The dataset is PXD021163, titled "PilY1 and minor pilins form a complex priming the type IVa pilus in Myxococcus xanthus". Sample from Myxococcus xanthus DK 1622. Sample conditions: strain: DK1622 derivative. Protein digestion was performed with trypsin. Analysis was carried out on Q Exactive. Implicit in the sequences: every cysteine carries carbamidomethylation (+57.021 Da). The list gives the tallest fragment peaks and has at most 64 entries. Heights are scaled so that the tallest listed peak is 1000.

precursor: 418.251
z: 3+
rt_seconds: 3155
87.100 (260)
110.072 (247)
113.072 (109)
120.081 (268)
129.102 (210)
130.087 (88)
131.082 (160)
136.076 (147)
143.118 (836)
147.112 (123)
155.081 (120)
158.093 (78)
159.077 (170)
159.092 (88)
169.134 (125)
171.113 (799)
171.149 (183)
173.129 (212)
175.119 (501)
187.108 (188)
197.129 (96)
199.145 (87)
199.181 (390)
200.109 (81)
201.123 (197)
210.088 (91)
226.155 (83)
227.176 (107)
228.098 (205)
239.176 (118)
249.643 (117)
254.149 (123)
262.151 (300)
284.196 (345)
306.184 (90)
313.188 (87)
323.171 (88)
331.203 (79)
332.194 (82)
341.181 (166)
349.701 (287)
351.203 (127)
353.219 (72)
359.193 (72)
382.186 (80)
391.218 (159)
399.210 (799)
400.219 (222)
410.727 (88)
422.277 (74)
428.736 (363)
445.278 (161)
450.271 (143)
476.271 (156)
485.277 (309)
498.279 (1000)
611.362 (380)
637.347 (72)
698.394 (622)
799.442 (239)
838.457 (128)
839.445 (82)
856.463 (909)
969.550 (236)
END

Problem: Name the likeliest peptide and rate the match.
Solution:
1. LGILGTSIVHSR (confident)

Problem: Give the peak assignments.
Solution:
immonium H 110.072
internal GT-CO 131.082
a2 143.118
y1-NH3 158.093
internal GT 159.077
b2 171.113
internal SI-CO 173.129
y1 175.119
internal IL-CO 199.181
y3^2+ 200.109
internal SI 201.123
internal IL 227.176
y4^2+ 249.643
y2 262.151
b3 284.196
y5^2+ 306.184
y6^2+ 349.701
internal LGTS 359.193
y3-NH3 382.186
y7-H2O^2+ 391.218
y3 399.210
y8^2+ 428.736
y9-H2O^2+ 476.271
y9^2+ 485.277
y4 498.279
y5 611.362
y6 698.394
y7 799.442
y8-H2O 838.457
y8 856.463
y9 969.550

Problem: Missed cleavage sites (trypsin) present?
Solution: There are none.

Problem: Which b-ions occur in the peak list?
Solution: b2 and b3.

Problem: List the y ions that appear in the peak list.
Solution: y1, y2, y3, y4, y5, y6, y7, y8 and y9.